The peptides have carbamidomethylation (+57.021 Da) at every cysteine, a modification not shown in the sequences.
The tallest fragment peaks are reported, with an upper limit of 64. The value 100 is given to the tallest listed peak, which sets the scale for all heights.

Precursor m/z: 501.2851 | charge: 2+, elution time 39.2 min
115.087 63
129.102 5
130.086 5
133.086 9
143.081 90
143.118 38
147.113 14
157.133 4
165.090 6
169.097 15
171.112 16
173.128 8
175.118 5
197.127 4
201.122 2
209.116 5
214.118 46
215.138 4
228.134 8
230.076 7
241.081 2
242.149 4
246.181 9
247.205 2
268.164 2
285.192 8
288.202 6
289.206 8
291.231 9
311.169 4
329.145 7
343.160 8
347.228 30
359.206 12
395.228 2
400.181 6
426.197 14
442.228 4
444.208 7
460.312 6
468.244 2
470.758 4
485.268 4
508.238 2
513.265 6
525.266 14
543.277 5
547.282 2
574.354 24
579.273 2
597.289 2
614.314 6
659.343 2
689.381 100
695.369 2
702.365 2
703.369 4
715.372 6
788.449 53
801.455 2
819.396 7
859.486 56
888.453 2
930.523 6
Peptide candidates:
* AAAVDNITVK	very strong, 99%
Modifications: none | Elemental formula: C43H76N12O15 | Calculated mass: 1000.5553 Da | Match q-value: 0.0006 | Neutral mass: 1000.556 Da | Residues the ladder does not order: none
Explained peaks:
- 115.087: a2
- 129.102: y1-H2O
- 130.086: y1-NH3
- 143.081: b2
- 143.118: internal AV-CO
- 147.113: y1
- 171.112: internal AV
- 173.128: internal TV-CO
- 197.127: internal IT-H2O
- 201.122: internal TV
- 214.118: b3
- 215.138: internal IT
- 228.134: internal NI
- 230.076: internal DN
- 242.149: internal AAV
- 246.181: y2
- 329.145: internal VDN
- 343.160: internal DNI
- 347.228: y3
- 400.181: internal AVDN
- 442.228: internal VDNI
- 444.208: internal DNIT
- 460.312: y4
- 574.354: y5
- 689.381: y6
- 788.449: y7
- 859.486: y8
- 930.523: y9

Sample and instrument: Proteins were cut into peptides with trypsin. Recorded on Orbitrap Fusion Lumos.